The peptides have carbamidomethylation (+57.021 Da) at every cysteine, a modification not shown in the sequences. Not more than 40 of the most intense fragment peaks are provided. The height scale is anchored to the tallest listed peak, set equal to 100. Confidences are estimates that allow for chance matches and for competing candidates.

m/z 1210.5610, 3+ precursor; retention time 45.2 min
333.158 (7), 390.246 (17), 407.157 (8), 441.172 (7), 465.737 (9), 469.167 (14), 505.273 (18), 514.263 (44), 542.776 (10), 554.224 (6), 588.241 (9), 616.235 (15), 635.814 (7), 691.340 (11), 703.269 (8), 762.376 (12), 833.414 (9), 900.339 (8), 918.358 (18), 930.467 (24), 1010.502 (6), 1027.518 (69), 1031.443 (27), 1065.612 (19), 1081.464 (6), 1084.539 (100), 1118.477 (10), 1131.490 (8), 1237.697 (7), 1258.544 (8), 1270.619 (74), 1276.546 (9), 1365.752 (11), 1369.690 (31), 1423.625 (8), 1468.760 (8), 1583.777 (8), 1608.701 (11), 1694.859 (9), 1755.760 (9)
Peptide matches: {"DTDHFSSQISGTFGQFYQDVVWGPPAAADDSKR": "99%"}
Modified residues: none; Precursor error: +3.2 ppm; Matched intensity: 92%; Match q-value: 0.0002; Observed mass: 3628.661 Da; Stretches of unproven order: D1-H4, S7-Q8, G11-T12, G14-Q15, Y17-Q18, A28-D29, S31-R33
Identified fragments:
int(FGQ)	333.158
y3	390.246
int(YQD)	407.157
a4	441.172
y9++	465.737
b4	469.167
y4	505.273
y10++	514.263
y11++	542.776
int(FYQD)	554.224
a5	588.241
b5	616.235
y12++	635.814
y6	691.340
b6	703.269
y7	762.376
y8	833.414
b8-H2O	900.339
b8	918.358
y9	930.467
y10-NH3	1010.502
y10	1027.518
b9	1031.443
b19++	1081.464
y11	1084.539
b10	1118.477
b12-H2O	1258.544
y12	1270.619
b12	1276.546
y13	1369.690
b13	1423.625
y14	1468.760
y15	1583.777
b15	1608.701
b16	1755.760

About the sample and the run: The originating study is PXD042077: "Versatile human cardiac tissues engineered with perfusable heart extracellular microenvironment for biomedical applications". The sample was obtained from Sus scrofa domesticus. Sample conditions: material: decellularized heart extracellular matrix hydrogel. Enzymatic digestion was performed using trypsin. Spectra from Q Exactive HF, fragmentation method HCD.